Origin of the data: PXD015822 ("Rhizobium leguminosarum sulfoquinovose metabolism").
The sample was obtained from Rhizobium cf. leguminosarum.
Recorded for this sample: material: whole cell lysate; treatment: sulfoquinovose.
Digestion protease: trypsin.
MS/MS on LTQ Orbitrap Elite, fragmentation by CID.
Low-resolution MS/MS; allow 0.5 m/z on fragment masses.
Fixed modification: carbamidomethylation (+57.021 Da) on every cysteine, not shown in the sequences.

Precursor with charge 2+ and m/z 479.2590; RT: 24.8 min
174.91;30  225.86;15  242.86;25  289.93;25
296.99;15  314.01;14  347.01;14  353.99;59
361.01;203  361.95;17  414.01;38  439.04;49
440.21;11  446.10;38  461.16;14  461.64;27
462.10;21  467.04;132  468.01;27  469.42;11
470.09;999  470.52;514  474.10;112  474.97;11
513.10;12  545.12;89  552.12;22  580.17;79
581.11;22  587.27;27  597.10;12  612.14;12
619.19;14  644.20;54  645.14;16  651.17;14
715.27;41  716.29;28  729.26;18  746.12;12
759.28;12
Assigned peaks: 174.91 y(1) +R, 289.93 y(2) +D, 361.01 y(3) +A, 474.10 y(4) +I, 587.27 y(5) +L, 644.20 y(6) +G, 715.27 y(7) +A, 242.86 b(2) +QN, 353.99 b(4)-NH3, 467.04 b(5)-NH3, 580.17 b(6)-NH3, 470.09 p-H2O++, 361.95 y(3) M+1, 468.01 b(5)-NH3 M+1, 474.97 y(4) M+1, 581.11 b(6)-NH3 M+1, 645.14 y(6) M+1
Sequences that fit:
1. QNAGLIADR	99%
Modified residues: none
Calculated mass: 956.5039 Da
Mass error: -0.5 ppm
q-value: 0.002
Precursor neutral mass: 956.503 Da
Residues the ladder does not order: Q1-N2